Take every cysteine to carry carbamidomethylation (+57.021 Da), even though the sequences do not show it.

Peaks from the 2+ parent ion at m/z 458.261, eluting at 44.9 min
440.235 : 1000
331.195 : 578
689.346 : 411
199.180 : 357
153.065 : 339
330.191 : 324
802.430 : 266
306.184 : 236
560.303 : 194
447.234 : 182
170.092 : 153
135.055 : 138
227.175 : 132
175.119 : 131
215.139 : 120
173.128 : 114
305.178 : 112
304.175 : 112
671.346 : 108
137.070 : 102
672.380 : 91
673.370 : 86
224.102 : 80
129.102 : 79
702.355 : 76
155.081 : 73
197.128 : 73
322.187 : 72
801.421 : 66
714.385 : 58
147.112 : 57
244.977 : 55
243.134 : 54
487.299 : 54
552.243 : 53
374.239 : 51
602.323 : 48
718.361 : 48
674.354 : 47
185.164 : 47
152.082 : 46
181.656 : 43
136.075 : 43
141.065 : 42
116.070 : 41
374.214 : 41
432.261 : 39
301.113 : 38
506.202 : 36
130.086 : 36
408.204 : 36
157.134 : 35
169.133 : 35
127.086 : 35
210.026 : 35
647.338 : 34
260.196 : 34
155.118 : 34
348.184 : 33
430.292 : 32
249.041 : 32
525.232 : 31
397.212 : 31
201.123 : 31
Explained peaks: {"147.112": "y1 +K", "260.196": "y2 +L", "374.239": "y3 +N", "560.303": "y5 +GE", "689.346": "y6 +E", "802.430": "y7 +L", "227.175": "b2 +IL", "129.102": "y1-H2O", "130.086": "y1-NH3", "199.180": "a2", "301.113": "GEN internal"}
ID: ILEGENLK, confident
PTMs: none; Elemental formula: C40H70N10O14; Share of listed intensity explained: 23%; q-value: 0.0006; Order not fixed by the main ion series: G4-E5

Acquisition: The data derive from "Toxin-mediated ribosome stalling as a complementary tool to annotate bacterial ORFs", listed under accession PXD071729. Organism(s): Mycobacterium tuberculosis H37Rv. The digestion used trypsin. Run on Orbitrap Eclipse.